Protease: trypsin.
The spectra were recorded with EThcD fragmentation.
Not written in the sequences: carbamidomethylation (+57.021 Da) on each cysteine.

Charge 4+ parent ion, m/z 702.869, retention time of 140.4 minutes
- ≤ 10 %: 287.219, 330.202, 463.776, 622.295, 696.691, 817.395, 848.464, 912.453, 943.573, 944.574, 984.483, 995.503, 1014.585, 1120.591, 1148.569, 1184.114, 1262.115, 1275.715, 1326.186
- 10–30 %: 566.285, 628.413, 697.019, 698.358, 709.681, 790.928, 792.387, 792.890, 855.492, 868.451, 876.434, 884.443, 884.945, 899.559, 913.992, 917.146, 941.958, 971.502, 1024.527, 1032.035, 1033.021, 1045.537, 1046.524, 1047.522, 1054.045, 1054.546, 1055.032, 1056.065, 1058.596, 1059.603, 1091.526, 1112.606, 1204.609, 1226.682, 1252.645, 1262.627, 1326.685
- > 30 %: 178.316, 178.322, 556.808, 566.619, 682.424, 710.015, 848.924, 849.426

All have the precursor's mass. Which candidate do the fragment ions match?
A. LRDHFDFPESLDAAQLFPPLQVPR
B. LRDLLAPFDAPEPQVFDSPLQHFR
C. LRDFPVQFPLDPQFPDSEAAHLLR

B.

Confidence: 0.99
Explained peaks:
y14 2+	848.924
y14 3+	566.285
y15 2+	884.443
y16 2+	941.958
y18 3+	709.681
z7	868.451
z13 2+	792.387
z15 2+	876.434
z19 2+	1091.526
z21 2+	1204.609
z22 2+	1262.115
b6	682.424
b8 2+	463.776
b10	1112.606
b10 2+	556.808
b19 2+	1055.032
c2	287.219
c5	628.413
c8	943.573
c9	1058.596
c11	1226.682
c14 2+	790.928
c16 2+	913.992
c17 2+	971.502
c21 2+	1184.114
c22 2+	1252.645
c23 2+	1326.186
z8+H	984.483
b19-NH3 2+	1046.524
parent-H2O 4+	698.358
y14 3+ iso1	566.619
y18 3+ iso1	710.015
z13 2+ iso1	792.890
y14 2+ iso1	849.426
y15 2+ iso1	884.945
c8 iso1	944.574
c9 iso1	1059.603
z22 2+ iso1	1262.627
c23 2+ iso1	1326.685